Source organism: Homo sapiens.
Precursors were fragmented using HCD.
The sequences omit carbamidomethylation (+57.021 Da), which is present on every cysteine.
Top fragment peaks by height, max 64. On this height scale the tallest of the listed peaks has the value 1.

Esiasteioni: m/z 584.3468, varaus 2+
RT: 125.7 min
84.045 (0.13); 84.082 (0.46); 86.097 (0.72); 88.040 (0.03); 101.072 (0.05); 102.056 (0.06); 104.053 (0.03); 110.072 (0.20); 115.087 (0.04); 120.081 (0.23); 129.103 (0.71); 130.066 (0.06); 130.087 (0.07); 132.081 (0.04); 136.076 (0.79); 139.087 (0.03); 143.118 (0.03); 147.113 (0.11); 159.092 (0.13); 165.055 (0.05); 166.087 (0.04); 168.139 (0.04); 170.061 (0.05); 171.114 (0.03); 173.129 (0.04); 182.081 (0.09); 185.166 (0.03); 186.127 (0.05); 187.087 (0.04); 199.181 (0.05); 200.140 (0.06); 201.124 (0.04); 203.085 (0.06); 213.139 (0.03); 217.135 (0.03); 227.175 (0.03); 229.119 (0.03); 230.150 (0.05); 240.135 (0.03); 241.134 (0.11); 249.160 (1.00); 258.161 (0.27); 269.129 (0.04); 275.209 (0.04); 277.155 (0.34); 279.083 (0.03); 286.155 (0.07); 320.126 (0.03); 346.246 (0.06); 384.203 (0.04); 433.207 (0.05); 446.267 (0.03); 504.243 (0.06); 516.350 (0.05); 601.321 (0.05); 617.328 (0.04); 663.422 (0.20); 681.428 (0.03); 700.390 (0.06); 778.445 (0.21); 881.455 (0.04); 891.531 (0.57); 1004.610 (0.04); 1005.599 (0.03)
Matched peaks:
mz,ion
147.113,y1+
275.209,y2+
346.246,y3+
516.350,y5+
663.422,y6+
778.445,y7+
891.531,y8+
446.267,y8++
1004.610,y9+
277.155,b2+
129.103,y1-H2O+
130.087,y1-NH3+
249.160,a2+
143.118,GL-CO internal
171.114,GL internal
199.181,II-CO internal
200.140,AK internal
201.124,ID-CO internal
227.175,II internal
229.119,ID internal
320.126,DFG internal
433.207,IDFG internal
84.082,Imm-K-NH3
86.097,Imm-L/I
88.040,Imm-D
120.081,Imm-F
136.076,Imm-Y
Ranking:
- YIIDFGLAKK, 99%
Modified residues: none | Calculated mass: 1166.6699 Da | Matched intensity: 73% | Measured neutral mass: 1166.679 Da